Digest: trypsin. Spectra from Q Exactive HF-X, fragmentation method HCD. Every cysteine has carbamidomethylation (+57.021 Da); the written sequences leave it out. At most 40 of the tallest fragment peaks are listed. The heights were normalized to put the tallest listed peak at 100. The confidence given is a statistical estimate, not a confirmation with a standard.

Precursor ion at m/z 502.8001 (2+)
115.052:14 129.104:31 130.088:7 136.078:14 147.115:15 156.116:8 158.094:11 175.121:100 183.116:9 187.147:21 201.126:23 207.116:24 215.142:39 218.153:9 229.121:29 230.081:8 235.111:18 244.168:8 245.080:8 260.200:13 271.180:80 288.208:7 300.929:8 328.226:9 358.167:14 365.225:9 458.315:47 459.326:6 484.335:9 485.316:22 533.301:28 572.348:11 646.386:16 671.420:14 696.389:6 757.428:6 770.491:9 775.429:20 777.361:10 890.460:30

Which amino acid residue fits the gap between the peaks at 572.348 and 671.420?
It works out to 99.072, which fits valine (V) (residue mass 99.068).

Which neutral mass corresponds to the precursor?
Mass (neutral) 1003.586 Da, computed as (m/z − 1.00728) × 2.

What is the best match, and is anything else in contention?
AYVVITNPK (99%)

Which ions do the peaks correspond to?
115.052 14 none
129.104 31 y1-H2O
130.088 7 y1-NH3
136.078 14 immonium Y
147.115 15 y1
156.116 8 none
158.094 11 none
175.121 100 none
183.116 9 none
187.147 21 none
201.126 23 none
207.116 24 a2
215.142 39 none
218.153 9 none
229.121 29 none
230.081 8 none
235.111 18 b2
244.168 8 y2
245.080 8 none
260.200 13 none
271.180 80 none
288.208 7 none
300.929 8 none
328.226 9 none
358.167 14 none
365.225 9 none
458.315 47 none
459.326 6 none
484.335 9 none
485.316 22 none
533.301 28 none
572.348 11 y5
646.386 16 none
671.420 14 y6
696.389 6 none
757.428 6 none
770.491 9 y7
775.429 20 none
777.361 10 none
890.460 30 none
Further peaks fit a co-eluting peptide: IDEIGSEIK (2+, m/z 502.28): 229.12 b2, 260.20 y2, 358.17 b3, 533.30 y5, 646.39 y6, 775.43 y7, 890.46 y8